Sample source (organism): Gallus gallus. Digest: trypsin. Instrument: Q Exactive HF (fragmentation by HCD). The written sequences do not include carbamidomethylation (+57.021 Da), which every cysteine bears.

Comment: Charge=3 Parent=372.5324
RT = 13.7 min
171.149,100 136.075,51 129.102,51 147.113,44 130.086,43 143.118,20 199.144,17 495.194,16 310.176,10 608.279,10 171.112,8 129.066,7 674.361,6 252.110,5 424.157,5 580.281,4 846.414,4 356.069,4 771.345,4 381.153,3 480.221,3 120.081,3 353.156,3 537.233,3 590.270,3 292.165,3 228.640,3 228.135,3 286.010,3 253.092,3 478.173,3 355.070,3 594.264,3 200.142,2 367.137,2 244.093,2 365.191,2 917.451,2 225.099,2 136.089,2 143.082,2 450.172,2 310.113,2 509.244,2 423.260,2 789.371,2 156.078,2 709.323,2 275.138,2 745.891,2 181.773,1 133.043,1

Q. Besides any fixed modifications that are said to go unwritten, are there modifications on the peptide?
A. No, there is none to report.

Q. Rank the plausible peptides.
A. VVAGDHNIYK, 99%

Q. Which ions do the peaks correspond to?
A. 147.113 y1, 310.176 y2, 423.260 y3, 674.361 y5, 846.414 y7, 917.451 y8, 199.144 b2, 129.102 y1-18, 130.086 y1-17, 292.165 y2-18, 171.149 a2, 129.066 internal AG, 143.118 internal VA-28, 171.112 internal VA, 225.099 internal DH-28, 228.135 internal NI, 244.093 internal AGD, 252.110 internal HN, 253.092 internal DH, 310.113 internal GDH, 365.191 internal HNI, 367.137 internal DHN, 381.153 internal AGDH, 424.157 internal GDHN, 480.221 internal DHNI, 136.075 imm Y